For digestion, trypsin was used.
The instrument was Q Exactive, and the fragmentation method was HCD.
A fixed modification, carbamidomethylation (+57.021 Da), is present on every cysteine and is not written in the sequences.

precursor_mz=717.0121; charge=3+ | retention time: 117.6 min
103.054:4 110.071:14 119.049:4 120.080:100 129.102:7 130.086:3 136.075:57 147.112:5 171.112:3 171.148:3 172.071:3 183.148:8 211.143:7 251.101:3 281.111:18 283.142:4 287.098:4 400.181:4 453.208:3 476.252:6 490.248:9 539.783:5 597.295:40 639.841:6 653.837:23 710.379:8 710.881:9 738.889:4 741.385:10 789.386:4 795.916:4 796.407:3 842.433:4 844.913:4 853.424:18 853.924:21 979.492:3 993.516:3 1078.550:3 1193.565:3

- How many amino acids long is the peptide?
  18 residues long.

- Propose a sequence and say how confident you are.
  LRDIQDTHVDLLGNDYFD
ID confidence: 0.99

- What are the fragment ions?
  281.111 is y2, 741.385 is b6, 842.433 is b7, 979.492 is b8, 490.248 is b8^2, 1078.550 is b9, 539.783 is b9^2, 597.295 is b10^2, 653.837 is b11^2, 710.379 is b12^2, 738.889 is b13^2, 795.916 is b14^2, 853.424 is b15^2, 844.913 is b15-17^2, 171.112 is int. LG, 172.071 is int. GN, 287.098 is int. GND, 400.181 is int. LGND, 453.208 is int. DTHV, 110.071 is immonium H, 120.080 is immonium F, 136.075 is immonium Y, 710.881 is b12^2 isotope, 853.924 is b15^2 isotope

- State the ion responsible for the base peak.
  At m/z 120.080: immonium F, corresponding to the immonium ion of phenylalanine.

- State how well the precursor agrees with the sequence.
  Expected m/z 717.0114; deviation +1.0 ppm.

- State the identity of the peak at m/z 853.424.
  The peak at m/z 853.424 is the ion b15^2, which here means the first 15 residues (LRDIQDTHVDLLGND), charge 2+.